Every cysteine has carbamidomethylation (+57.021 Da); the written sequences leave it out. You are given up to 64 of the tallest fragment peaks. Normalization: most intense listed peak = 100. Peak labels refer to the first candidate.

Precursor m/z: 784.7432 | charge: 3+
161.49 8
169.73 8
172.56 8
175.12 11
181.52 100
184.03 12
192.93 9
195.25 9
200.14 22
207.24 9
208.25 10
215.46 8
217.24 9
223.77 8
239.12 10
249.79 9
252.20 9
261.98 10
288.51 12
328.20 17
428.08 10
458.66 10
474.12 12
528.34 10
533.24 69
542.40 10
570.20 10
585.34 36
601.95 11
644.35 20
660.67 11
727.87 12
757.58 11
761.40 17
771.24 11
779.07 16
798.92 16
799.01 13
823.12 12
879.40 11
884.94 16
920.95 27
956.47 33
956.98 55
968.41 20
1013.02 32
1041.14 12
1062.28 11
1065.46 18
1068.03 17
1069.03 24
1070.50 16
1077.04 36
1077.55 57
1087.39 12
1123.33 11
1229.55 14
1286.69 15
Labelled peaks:
m/z 175.12: y1
m/z 200.14: b2
m/z 328.20: b3
m/z 585.34: y5
m/z 727.87: b13²⁺
m/z 779.07: parent-NH3³⁺
m/z 798.92: y14²⁺
m/z 920.95: y16²⁺
m/z 956.47: y17²⁺
m/z 956.98: y17²⁺ isotope
m/z 1013.02: y18²⁺
m/z 1068.03: y19-H2O²⁺
m/z 1077.04: y19²⁺
m/z 1077.55: y19²⁺ isotope
Peptide: AKQIAEDAQRDLDEALPALER
P(correct): 90%
Modifications: none; Explained intensity: 37%; Protein match: Uncharacterized protein (CHLRE_09g392282v5, A0A2K3DE97); Position in protein: 2788-2808; Observed mass: 2351.208 Da

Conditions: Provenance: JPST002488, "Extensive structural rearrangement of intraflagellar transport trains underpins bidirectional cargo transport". Species of origin: Chlamydomonas reinhardtii. Experimental condition: strain: CC-4422 (dhc1b-3, mt+); genotype: dhc1b-3 temperature-sensitive dynein-2 heavy chain mutant; material: cilia; treatment: 34 °C for 10 hours, in situ DSSO cross-linking; medium: Tris-acetate-phosphate (TAP); extract: DSSO cross-linked peptides, size exclusion chromatography fraction; fraction: SEC C4. Enzyme used for proteolysis: trypsin. The peptides were measured on Orbitrap Eclipse.